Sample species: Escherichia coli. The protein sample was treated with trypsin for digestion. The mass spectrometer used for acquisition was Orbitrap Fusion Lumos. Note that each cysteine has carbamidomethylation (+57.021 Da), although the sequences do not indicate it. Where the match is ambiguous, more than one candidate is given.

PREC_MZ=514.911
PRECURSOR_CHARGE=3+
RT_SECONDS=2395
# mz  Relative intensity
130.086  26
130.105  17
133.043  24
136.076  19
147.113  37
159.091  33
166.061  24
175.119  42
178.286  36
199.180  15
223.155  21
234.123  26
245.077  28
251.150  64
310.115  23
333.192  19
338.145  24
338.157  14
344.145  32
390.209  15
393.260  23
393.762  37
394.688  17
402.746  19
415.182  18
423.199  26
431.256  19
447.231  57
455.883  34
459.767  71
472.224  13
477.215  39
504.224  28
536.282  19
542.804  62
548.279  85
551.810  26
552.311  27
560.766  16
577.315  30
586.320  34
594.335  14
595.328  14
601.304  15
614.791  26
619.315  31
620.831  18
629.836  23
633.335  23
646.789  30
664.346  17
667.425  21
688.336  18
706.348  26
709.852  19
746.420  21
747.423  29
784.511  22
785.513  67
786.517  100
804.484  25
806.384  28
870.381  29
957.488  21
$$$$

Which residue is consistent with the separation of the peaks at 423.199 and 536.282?
Gap 113.083: leucine or isoleucine (L/I), residue mass 113.084.

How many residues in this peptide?
12 residues.

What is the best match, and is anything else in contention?
LHGDLHDFM[Oxidation]QWK (99%)

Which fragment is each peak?
130.086 (y1-NH3) | 147.113 (y1) | 159.091 (W immonium) | 223.155 (a2) | 251.150 (b2) | 333.192 (y2) | 394.688 (b7^2) | 423.199 (b4) | 472.224 (y7-CH4SO^2) | 477.215 (y11^3) | 504.224 (y7^2) | 536.282 (b5) | 560.766 (y8^2) | 614.791 (y10-CH4SO^2) | 646.789 (y10^2) | 806.384 (y6-CH4SO) | 870.381 (y6)